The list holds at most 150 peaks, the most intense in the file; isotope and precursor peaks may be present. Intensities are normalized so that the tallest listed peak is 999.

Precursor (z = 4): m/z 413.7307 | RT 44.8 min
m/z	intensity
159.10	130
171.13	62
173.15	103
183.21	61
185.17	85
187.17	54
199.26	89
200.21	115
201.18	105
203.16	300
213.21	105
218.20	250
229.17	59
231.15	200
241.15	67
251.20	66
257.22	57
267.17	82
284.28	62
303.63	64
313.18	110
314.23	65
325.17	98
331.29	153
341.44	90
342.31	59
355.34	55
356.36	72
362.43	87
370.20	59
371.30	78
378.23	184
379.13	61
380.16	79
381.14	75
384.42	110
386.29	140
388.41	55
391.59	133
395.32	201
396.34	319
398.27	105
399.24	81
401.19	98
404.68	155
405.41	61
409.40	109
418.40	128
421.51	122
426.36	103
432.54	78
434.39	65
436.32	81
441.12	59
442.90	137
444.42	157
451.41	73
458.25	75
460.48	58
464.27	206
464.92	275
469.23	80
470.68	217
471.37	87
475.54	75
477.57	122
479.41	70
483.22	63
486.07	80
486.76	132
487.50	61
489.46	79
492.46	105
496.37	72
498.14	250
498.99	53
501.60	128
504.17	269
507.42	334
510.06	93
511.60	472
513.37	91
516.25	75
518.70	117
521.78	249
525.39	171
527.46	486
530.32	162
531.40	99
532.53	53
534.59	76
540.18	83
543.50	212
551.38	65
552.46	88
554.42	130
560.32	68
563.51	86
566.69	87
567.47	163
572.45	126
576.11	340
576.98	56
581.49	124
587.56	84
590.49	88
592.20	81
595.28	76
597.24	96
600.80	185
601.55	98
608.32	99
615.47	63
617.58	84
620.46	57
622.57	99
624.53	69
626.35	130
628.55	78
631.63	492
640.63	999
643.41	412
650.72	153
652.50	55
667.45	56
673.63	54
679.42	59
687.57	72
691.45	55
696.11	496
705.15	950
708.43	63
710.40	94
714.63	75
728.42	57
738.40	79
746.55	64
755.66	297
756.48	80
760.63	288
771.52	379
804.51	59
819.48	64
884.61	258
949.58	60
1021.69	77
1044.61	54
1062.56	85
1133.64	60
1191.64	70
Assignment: AATEEEHLKAQLLAK
Confidence in the match: almost certain, 99%
Modified residues: none
Molecular formula: C72H122N20O24
Monoisotopic mass: 1650.8941 Da
Precursor mass error: -0.2 ppm
Intensity explained: 28%
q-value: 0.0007
Organism: Pogona vitticeps
Precursor neutral mass: 1650.894 Da
Residues whose order the peaks leave open: A14-K15
Peaks accounted for: y2 218.20 | y3 331.29 | y7++ 386.29 | precursor-H2O++++ 409.40 | y4-H2O 426.36 | y8++ 442.90 | y4 444.42 | y9++ 511.60 | y5-H2O 554.42 | y5 572.45 | y10++ 576.11 | y11++ 640.63 | y6 643.41 | y12++ 705.15 | y13++ 755.66 | y7 771.52 | y8 884.61 | y9 1021.69 | b10-H2O 1062.56

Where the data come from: Material from Pogona vitticeps was analysed. The study profiles transcriptome and proteome changes across the hibernation season in a reptile, the central bearded dragon. Brain, heart and skeletal muscle were taken from three male animals per time point; proteomics compared late hibernation with 2 months post-arousal using label-free quantification. The proteins were cleaved with trypsin. MS instrument: Orbitrap Fusion Lumos. MS2 resolution: low (0.5 m/z tolerance).